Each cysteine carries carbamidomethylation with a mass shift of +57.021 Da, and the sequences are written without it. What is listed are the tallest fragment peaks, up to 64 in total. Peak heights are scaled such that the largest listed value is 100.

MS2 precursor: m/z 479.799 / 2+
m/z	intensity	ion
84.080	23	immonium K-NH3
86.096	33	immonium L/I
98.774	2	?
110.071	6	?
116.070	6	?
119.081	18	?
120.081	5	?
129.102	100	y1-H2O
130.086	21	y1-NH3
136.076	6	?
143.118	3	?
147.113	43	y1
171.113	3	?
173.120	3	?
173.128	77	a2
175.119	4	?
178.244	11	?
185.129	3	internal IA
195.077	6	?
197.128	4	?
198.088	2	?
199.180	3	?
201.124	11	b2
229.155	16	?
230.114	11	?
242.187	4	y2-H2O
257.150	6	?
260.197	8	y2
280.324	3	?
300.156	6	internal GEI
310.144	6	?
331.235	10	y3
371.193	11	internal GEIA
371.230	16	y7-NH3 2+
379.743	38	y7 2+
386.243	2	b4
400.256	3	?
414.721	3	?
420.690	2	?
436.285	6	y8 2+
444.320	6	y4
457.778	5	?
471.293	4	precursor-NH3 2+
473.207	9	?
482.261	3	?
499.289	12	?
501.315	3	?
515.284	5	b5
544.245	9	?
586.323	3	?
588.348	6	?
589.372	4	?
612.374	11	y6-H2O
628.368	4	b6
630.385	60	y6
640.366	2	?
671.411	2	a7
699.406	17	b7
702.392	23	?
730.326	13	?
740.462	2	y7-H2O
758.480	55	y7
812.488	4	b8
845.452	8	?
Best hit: SLKGEIALK (prob. 99%)
Mods: none
Monoisotopic mass: 957.5859 Da
Explained intensity: 72%
Measured neutral mass: 957.583 Da

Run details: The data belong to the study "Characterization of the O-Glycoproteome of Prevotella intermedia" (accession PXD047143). Sample organism: Prevotella intermedia ATCC 25611 = DSM 20706. The sample: strain: ATCC 25611. For digestion, trypsin was used. How were the spectra acquired? On Orbitrap Fusion Lumos, using HCD.